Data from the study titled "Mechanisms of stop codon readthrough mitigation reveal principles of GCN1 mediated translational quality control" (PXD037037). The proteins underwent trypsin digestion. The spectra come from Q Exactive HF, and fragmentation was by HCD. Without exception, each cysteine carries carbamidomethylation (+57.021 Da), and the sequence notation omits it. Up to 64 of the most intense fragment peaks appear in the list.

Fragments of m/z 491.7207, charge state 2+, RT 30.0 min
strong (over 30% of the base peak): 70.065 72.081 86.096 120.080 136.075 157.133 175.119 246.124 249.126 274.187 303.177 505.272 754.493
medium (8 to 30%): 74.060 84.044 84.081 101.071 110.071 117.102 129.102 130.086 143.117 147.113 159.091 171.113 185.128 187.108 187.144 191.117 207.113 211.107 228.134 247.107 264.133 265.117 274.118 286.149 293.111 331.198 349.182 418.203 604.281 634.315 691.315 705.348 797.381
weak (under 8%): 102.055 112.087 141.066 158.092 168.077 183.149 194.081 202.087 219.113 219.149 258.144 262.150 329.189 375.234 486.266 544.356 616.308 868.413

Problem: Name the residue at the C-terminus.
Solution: Arginine [R].

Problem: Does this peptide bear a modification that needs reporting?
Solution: No reportable modification.

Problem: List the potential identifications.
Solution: QYSWDQR
Probability correct: 0.99

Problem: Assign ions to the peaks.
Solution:
mz,ion
84.04,immonium Q-NH3
101.07,a1
112.09,immonium R-NH3
136.08,immonium Y
158.09,y1-NH3
159.09,immonium W
175.12,y1
264.13,a2
274.12,b2-H2O
286.15,y2-NH3
303.18,y2
418.20,y3
604.28,y4
691.32,y5

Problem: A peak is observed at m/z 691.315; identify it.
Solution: m/z 691.315 is identified as y5, representing the last 5 residues (SWDQR), charge 1+.

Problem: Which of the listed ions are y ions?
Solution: y1, y2, y3, y4 and y5.

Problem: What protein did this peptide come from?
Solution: Protein XRP2 (RP2, O75695, Homo sapiens), residues 26 to 32.